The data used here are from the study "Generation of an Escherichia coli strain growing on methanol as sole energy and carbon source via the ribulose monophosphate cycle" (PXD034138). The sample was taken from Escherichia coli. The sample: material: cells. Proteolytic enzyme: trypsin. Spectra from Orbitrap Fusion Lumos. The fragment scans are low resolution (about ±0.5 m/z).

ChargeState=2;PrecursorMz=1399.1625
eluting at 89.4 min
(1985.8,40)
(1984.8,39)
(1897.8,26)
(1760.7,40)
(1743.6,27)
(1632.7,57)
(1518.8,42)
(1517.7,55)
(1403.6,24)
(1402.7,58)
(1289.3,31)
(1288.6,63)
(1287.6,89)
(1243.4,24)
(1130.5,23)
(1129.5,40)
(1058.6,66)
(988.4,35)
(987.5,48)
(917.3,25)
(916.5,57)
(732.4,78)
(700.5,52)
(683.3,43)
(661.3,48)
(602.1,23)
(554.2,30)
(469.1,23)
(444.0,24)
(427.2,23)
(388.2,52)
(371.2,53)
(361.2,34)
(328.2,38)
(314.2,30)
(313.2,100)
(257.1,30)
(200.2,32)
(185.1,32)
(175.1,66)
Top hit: LAQMQQLSHQDDDSAAAAALAAQTGER
Posterior probability: 0.99
Also possible: n/a
Modifications: none
Elemental formula: C113H185N37O44S
Bonds covered: 18 of 26
Protein: Protein translocase subunit SecA (secA, Q8X996)
Location: 851-877
Organism: Escherichia coli
Order not shown by the fragments: L1-A2, Q5-L7, S14-A15, A19-L20, A22-T24, G25-E26
Fragment annotation: 175.1 [y(1)], 361.2 [y(3)], 661.3 [y(6)], 732.4 [y(7)], 916.5 [y(9)], 987.5 [y(10)], 1058.6 [y(11)], 1129.5 [y(12)], 1287.6 [y(14)], 1402.7 [y(15)], 1517.7 [y(16)], 1632.7 [y(17)], 1760.7 [y(18)], 1897.8 [y(19)], 1984.8 [y(20)], 1243.4 [y(24)++], 185.1 [b(2)], 313.2 [b(3)], 444.0 [b(4)], 427.2 [b(4)-NH3], 554.2 [b(5)-H2O], 683.3 [b(6)-NH3], 988.4 [y(10) isotope], 1130.5 [y(12) isotope], 1288.6 [y(14) isotope], 1403.6 [y(15) isotope], 1518.8 [y(16) isotope], 1985.8 [y(20) isotope]